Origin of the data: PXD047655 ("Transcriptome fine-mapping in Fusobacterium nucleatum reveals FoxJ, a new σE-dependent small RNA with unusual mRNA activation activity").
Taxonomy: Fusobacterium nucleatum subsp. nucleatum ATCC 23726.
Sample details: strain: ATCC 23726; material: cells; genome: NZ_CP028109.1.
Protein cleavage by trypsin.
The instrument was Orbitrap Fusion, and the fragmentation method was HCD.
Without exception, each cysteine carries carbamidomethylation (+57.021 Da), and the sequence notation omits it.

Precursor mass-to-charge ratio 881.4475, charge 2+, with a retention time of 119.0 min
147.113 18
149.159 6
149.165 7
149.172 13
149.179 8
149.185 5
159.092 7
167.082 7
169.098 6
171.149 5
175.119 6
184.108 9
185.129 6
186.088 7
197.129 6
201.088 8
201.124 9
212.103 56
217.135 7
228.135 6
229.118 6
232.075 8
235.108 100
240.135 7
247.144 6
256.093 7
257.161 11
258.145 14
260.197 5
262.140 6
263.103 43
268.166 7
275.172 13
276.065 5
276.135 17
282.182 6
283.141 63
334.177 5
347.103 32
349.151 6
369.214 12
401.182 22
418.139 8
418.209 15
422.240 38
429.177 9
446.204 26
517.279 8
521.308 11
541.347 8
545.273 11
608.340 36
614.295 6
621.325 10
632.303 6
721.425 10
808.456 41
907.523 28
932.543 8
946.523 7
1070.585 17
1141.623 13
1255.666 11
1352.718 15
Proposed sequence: DFFPNAYVSISVFQK
ID confidence: confident
Formula: C85H120N18O23
Calculated monoisotopic mass: 1760.8774 Da
Precursor error: +1.7 ppm
Intensity explained: 68%
Cleavages seen: 13 of 14
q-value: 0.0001
Order taken from the database: D1-F2
Annotated peaks:
147.113 18 y1
149.159 6 unassigned
149.165 7 unassigned
149.172 13 unassigned
149.179 8 unassigned
149.185 5 unassigned
159.092 7 unassigned
167.082 7 unassigned
169.098 6 unassigned
171.149 5 unassigned
175.119 6 unassigned
184.108 9 int. PN-CO
185.129 6 unassigned
186.088 7 int. NA
197.129 6 unassigned
201.088 8 unassigned
201.124 9 int. SI
212.103 56 int. PN
217.135 7 unassigned
228.135 6 unassigned
229.118 6 unassigned
232.075 8 unassigned
235.108 100 a2
240.135 7 unassigned
247.144 6 int. VF
256.093 7 unassigned
257.161 11 y2-H2O
258.145 14 y2-NH3
260.197 5 unassigned
262.140 6 unassigned
263.103 43 b2
268.166 7 unassigned
275.172 13 y2
276.065 5 unassigned
276.135 17 int. FQ
282.182 6 unassigned
283.141 63 int. PNA
334.177 5 int. AYV
347.103 32 unassigned
349.151 6 int. NAY
369.214 12 unassigned
401.182 22 unassigned
418.139 8 unassigned
418.209 15 unassigned
422.240 38 y3
429.177 9 unassigned
446.204 26 int. PNAY
517.279 8 unassigned
521.308 11 y4
541.347 8 unassigned
545.273 11 int. PNAYV
608.340 36 y5
614.295 6 unassigned
621.325 10 unassigned
632.303 6 int. PNAYVS
721.425 10 y6
808.456 41 y7
907.523 28 y8
932.543 8 unassigned
946.523 7 unassigned
1070.585 17 y9
1141.623 13 y10
1255.666 11 y11
1352.718 15 y12